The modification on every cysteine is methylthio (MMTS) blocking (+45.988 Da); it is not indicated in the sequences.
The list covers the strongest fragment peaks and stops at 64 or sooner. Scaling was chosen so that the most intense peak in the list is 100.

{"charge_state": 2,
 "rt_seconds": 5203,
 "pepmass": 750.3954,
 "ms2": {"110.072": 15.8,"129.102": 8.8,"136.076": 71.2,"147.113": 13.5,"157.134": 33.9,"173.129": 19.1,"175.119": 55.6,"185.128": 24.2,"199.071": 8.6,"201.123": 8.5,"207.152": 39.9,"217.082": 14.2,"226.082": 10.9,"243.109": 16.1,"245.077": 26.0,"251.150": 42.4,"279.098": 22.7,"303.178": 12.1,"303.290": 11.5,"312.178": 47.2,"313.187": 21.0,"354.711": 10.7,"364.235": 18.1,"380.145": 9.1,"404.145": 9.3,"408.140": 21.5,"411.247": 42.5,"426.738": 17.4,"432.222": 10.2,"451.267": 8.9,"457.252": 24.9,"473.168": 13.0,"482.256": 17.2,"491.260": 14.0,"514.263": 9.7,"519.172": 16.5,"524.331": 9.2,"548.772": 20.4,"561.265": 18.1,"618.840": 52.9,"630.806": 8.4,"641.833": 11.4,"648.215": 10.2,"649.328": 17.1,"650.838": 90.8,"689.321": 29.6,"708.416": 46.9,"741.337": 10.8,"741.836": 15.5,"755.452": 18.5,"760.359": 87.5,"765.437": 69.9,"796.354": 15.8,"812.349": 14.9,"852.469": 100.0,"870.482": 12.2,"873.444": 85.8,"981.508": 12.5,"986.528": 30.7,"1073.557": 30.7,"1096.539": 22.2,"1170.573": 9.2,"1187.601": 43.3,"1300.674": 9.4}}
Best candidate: ALQNSLLAQEEQR
Reliability: almost certain, 99%
Other candidates: -
Formula: C62H106N20O23; Theoretical neutral mass: 1498.7740 Da; Cleavages seen: 11 of 12; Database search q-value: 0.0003; Protein's organism: Mus musculus; Precursor neutral mass: 1498.776 Da; Peptide ends: one end was not made by the enzyme; Stretches of unproven order: A1-L2
Ion assignments: 157.134: a2; 175.119: y1; 185.128: b2; 303.178: y2; 313.187: b3; 432.222: y3; 514.263: b5; 561.265: y4; 649.328: y11-H2O^2; 689.321: y5; 760.359: y6; 873.444: y7; 986.528: y8; 1073.557: y9; 1170.573: y10-NH3; 1187.601: y10

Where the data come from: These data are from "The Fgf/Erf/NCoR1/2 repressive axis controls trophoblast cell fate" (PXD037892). Taxonomy: Mus musculus. The sample: strain: TSGFP trophoblast stem cell line; material: trophoblast stem cells; genotype: Tbl1x-3xFlag overexpression; treatment: PD0325901; dose: 3 µM; extract: anti-FLAG co-immunoprecipitation of nuclear extract, on-bead digest; method: Q Exactive HF. The protease used was trypsin. The experiment used HCD for fragmentation.